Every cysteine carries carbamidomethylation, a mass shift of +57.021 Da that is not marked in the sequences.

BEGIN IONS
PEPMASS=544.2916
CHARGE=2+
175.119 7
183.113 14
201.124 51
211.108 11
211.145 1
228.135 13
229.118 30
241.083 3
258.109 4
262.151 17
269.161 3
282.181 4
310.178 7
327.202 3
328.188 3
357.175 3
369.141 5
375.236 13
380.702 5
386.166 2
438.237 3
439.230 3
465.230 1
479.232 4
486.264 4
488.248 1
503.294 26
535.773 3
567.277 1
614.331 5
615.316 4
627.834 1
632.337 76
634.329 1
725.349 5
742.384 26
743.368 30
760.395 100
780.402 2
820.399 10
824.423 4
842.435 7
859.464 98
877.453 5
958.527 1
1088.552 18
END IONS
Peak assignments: 175.119 -> y1, 262.151 -> y2, 375.236 -> y3, 503.294 -> y4, 632.337 -> y5, 760.395 -> y6, 380.702 -> y6++, 859.464 -> y7, 958.527 -> y8, 229.118 -> b2, 328.188 -> b3, 486.264 -> y4-NH3, 614.331 -> y5-H2O, 615.316 -> y5-NH3, 742.384 -> y6-H2O, 743.368 -> y6-NH3, 842.435 -> y7-NH3, 211.108 -> b2-H2O, 310.178 -> b3-H2O, 438.237 -> b4-H2O, 567.277 -> b5-H2O, 201.124 -> a2, 535.773 -> parent-NH3++, 228.135 -> int(VQ), 258.109 -> int(QE), 327.202 -> int(VVQ), 357.175 -> int(VQE), 386.166 -> int(QEQ)
Matches:
#1 EVVQEQLSR	99%
Modifications: none
Elemental formula: C45H78N14O17
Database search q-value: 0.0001
Order not shown by the fragments: none

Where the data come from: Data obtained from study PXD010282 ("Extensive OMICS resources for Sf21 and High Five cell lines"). The study covers Spodoptera frugiperda and Trichoplusia ni. Peptides were generated by digestion with trypsin. Where isotope peaks gave a fragment's charge, it was converted to its singly charged m/z.